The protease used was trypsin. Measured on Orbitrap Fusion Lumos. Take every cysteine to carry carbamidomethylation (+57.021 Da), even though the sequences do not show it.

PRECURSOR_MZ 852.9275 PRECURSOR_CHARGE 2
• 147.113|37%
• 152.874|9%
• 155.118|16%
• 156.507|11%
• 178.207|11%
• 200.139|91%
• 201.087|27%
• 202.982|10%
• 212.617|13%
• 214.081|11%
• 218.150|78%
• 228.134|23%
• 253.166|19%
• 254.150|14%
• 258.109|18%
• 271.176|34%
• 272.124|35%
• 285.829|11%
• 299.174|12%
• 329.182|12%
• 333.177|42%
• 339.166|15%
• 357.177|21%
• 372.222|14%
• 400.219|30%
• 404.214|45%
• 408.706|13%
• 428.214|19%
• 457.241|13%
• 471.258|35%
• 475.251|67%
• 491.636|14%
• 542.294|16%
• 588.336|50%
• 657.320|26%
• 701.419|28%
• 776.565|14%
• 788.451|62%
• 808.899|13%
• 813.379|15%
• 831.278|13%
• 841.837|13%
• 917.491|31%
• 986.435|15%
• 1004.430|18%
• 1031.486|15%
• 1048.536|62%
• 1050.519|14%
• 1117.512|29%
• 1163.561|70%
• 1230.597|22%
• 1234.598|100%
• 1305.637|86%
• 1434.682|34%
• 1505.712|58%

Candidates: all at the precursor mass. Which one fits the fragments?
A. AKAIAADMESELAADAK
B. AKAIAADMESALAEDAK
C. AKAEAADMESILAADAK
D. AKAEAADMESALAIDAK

Candidate C: AKAEAADMESILAADAK.

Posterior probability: 0.99
Ion assignments: 147.113 [y1], 200.139 [b2], 201.087 [internal-AE], 218.150 [y2], 253.166 [b3-18], 254.150 [b3-17], 258.109 [internal-AAD], 271.176 [b3], 272.124 [internal-AEA], 329.182 [internal-KAE], 333.177 [y3], 372.222 [a4], 400.219 [b4], 404.214 [y4], 457.241 [y5-18], 471.258 [b5], 475.251 [y5], 542.294 [b6], 588.336 [y6], 657.320 [b7], 701.419 [y7], 788.451 [y8], 808.899 [y16-17^2+], 917.491 [y9], 1004.430 [b10], 1048.536 [y10], 1117.512 [b11], 1163.561 [y11], 1230.597 [b12], 1234.598 [y12], 1305.637 [y13], 1434.682 [y14], 1505.712 [y15]